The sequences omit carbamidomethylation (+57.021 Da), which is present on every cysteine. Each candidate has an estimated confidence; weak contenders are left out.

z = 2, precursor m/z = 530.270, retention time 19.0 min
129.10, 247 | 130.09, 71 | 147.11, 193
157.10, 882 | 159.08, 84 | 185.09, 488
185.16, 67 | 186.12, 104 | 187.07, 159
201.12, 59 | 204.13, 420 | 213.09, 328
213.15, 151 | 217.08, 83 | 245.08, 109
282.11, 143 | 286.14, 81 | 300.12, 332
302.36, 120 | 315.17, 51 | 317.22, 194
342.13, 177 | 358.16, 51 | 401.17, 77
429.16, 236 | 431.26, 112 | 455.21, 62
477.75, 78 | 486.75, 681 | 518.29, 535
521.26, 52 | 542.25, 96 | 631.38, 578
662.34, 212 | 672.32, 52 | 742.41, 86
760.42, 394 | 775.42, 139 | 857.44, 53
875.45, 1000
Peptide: SPDELSNLGK
Estimated confidence: 0.99
Modified residues: none
Calculated mass: 1058.5244 Da
Explained intensity: 88%
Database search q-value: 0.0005
Protein's organism: Legionella pneumophila
Precursor neutral mass: 1058.525 Da
Stretches of unproven order: none
Annotation:
875.45 → y8
157.10 → a2
486.75 → y9++
631.38 → y6
518.29 → y5
185.09 → b2
204.13 → y2
760.42 → y7
300.12 → b3
213.09 → int PD
129.10 → y1-H2O
429.16 → b4
317.22 → y3
147.11 → y1
342.13 → int PDE
282.11 → b3-H2O
431.26 → y4
245.08 → int DE
186.12 → y2-H2O
542.25 → b5
742.41 → y7-H2O
217.08 → int DE-CO
477.75 → y9-H2O++
401.17 → a4
130.09 → y1-NH3
455.21 → int PDEL
201.12 → int LS
857.44 → y8-H2O
521.26 → precursor-H2O++
315.17 → int LSN
358.16 → int DEL

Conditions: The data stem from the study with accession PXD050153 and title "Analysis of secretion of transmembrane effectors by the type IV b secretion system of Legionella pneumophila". Sample: Legionella pneumophila. Digestion: trypsin. Run on Q Exactive, fragmented with HCD.